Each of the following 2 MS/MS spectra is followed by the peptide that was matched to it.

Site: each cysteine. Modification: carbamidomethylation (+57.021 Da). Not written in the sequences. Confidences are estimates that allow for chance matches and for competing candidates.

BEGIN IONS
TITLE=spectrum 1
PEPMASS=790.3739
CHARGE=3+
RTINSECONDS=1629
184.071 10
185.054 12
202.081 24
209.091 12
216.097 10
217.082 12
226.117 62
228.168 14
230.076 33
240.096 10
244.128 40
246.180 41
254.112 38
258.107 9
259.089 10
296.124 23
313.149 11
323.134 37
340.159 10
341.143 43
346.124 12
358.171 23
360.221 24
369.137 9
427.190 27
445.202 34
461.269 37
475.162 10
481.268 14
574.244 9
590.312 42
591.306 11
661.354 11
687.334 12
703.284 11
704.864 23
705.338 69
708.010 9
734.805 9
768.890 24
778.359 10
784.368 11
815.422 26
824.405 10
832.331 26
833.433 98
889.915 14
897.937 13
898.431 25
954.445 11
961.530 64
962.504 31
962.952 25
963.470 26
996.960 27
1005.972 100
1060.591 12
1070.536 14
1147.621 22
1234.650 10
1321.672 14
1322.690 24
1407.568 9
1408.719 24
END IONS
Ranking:
  NDKSEEEQSSSSVKKDETNVK via the M+1 peak (fairly confident)
Molecular formula: C94H158N28O43 | Intensity explained: 74% | Bonds covered: 18 of 20 | Taxon: Homo sapiens | Stretches of unproven order: N1-D2, V20-K21
Assigned peaks:
| m/z | ion |
|---|---|
| 1005.972 | y18^2 |
| 833.433 | y7 |
| 705.338 | y6 |
| 961.530 | y8 |
| 341.143 | b3-NH3 |
| 590.312 | y5 |
| 246.180 | y2 |
| 244.128 | DK internal |
| 461.269 | y4 |
| 445.202 | b4 |
| 230.076 | b2 |
| 427.190 | b4-H2O |
| 996.960 | y18-H2O^2 |
| 815.422 | y7-H2O |
| 832.331 | b7 |
| 898.431 | y16^2 isotope |
| 768.890 | y14^2 |
| 1408.719 | y13 |
| 202.081 | a2 |
| 360.221 | y3 |
| 704.864 | y13^2 |
| 358.171 | b3 |
| 1147.621 | y10 |
| 481.268 | y8^2 |
| 1321.672 | y12 |
| 228.168 | y2-H2O |
| 897.937 | y16^2 |
| 346.124 | SEE internal |
| 217.082 | SE internal |
| 1060.591 | y9 |
| 687.334 | y6-H2O |
| 784.368 | precursor-NH3^3 |
| 661.354 | y12^2 |
| 703.284 | b6 |
| 340.159 | b3-H2O |
| 216.097 | QS internal |
| 824.405 | y15-H2O^2 |
| 240.096 | EQ-H2O internal |
| 475.162 | SEEE internal |
| 259.089 | EE internal |
| 1234.650 | y11 |
| 574.244 | b5 |
| 1407.568 | b13 |
| 258.107 | EQ internal |

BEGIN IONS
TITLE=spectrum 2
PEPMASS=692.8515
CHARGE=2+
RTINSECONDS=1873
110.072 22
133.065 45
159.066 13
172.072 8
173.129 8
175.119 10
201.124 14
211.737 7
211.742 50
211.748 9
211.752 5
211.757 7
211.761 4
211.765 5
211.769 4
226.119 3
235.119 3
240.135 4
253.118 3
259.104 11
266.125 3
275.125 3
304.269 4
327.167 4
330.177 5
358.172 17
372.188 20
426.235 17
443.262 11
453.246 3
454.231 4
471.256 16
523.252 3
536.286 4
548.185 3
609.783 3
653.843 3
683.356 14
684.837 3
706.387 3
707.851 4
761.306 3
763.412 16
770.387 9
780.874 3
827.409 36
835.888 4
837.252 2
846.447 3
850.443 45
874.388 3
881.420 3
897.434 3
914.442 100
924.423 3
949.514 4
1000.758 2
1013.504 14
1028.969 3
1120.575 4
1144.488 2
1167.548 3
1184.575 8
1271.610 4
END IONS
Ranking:
  LSGNVSGSFTLM[Oxidation]R (confident)
Molecular formula: C58H97N17O20S | Intensity explained: 59% | Bonds covered: 9 of 12 | Taxon: Homo sapiens | Stretches of unproven order: G3-N4, T10-M12
Assigned peaks:
| m/z | ion |
|---|---|
| 914.442 | y8 |
| 850.443 | y8-CH4SO |
| 827.409 | y7 |
| 372.188 | b4 |
| 358.172 | SGNV internal |
| 471.256 | b5 |
| 763.412 | y7-CH4SO |
| 201.124 | b2 |
| 1013.504 | y9 |
| 683.356 | y5 |
| 443.262 | a5 |
| 259.104 | SGN internal |
| 175.119 | y1 |
| 770.387 | y6 |
| 173.129 | a2 |
| 172.072 | GN internal |
| 1184.575 | y11 |
| 1271.610 | y12 |
| 536.286 | y4 |
| 1120.575 | y11-CH4SO |
| 949.514 | y9-CH4SO |
| 240.135 | b3-H2O |
| 454.231 | b5-NH3 |
| 453.246 | b5-H2O |
| 706.387 | y6-CH4SO |
| 1167.548 | y11-NH3 |

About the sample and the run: The sample was sourced from Homo sapiens. Enzymatic digestion was performed using trypsin. These are HCD spectra.